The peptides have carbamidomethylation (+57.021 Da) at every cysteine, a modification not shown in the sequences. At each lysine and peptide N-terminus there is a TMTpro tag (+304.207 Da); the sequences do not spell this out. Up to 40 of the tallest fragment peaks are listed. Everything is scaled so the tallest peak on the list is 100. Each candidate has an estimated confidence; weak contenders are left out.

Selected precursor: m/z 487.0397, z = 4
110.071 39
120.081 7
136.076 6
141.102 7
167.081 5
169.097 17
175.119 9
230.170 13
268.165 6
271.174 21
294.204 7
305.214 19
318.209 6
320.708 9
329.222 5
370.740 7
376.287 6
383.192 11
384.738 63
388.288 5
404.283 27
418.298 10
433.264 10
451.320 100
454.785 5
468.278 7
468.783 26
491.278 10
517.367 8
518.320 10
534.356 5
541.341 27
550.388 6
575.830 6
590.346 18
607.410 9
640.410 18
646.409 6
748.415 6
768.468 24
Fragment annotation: [(451.320, "y1"), (384.738, "b4++"), (110.071, "H immonium"), (404.283, "b1"), (541.341, "b2"), (468.783, "b6++"), (768.468, "b4"), (271.174, "b2++"), (305.214, "tag ion"), (640.410, "b3"), (169.097, "int(PA)"), (383.192, "int(PAVD)"), (433.264, "b5++"), (518.320, "b7++"), (320.708, "b3++"), (607.410, "y3"), (141.102, "int(PA-CO)"), (550.388, "y2"), (376.287, "a1"), (575.830, "b8++"), (268.165, "int(PAV)")]
Assignment: VHVQPAVDTSGVK, 99%
Precursor error: +0.4 ppm | Explained intensity: 76% | Bonds covered: 11 of 12 | Source protein: Filamin-C (FLNC, Q14315) | Residues: 1242-1254 | Observed mass: 1944.130 Da | Order taken from the database: T9-S10

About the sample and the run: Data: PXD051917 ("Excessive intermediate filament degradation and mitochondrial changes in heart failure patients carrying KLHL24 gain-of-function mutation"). The sample under study is from Homo sapiens. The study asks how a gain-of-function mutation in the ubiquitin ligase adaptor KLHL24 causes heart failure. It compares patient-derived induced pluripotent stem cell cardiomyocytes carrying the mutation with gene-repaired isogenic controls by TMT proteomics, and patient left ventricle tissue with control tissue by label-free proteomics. The peptides result from digestion with trypsin. Note that the data were acquired on Orbitrap Exploris 480 with HCD fragmentation.